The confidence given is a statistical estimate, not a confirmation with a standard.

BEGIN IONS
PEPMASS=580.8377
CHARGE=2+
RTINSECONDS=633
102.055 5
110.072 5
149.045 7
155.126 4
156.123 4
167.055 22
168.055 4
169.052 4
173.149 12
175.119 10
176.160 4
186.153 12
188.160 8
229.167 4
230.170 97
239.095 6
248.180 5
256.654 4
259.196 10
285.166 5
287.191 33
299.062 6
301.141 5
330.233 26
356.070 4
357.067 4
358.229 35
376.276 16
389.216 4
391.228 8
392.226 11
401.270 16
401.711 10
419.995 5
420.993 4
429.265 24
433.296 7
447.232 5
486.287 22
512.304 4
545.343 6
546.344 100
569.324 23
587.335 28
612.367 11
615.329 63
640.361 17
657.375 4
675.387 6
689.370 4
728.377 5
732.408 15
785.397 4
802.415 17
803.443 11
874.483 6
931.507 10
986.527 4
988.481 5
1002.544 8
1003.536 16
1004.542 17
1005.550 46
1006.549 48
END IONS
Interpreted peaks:
- 376.276: y1
- 433.296: y2
- 546.344: y3
- 675.387: y4
- 732.408: y5
- 803.443: y6
- 874.483: y7
- 287.191: b1
- 358.229: b2
- 429.265: b3
- 486.287: b4
- 615.329: b5
- 728.377: b6
- 785.397: b7
- 657.375: y4-H2O
- 259.196: a1
- 330.233: a2
- 401.270: a3
- 587.335: a5
- 102.055: immonium E
- 230.170: intact tag
Candidate: [+229.1629]-GAAGEP[+15.9949]GK[+229.1629] - 90%
Modified residues: a TMT 6/10/11-plex tag on the N-terminus, oxidation on P6 and a TMT 6/10/11-plex tag on K8; Explained intensity: 56%; Species: Homo sapiens; Order taken from the database: none

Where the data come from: Sample source (organism): Homo sapiens. Cross-sectional case-control study comparing the corneal stroma proteome of eyes with low versus high myopia, using lenticules removed during small incision lenticule extraction surgery. Nine eyes per group were pooled into three mixtures per group, labelled with TMT and analysed together in one multiplex split into fractions; key proteins were validated by PRM. Sample conditions: run type: fraction series; material: corneal stroma tissue (surgical lenticule); clinical group: myopia; tmt channels: low myopia (3 pools) and high myopia (3 pools); fraction: fraction 11. The protease here was trypsin. The fragmentation method was HCD, and the measurements were made on Q Exactive.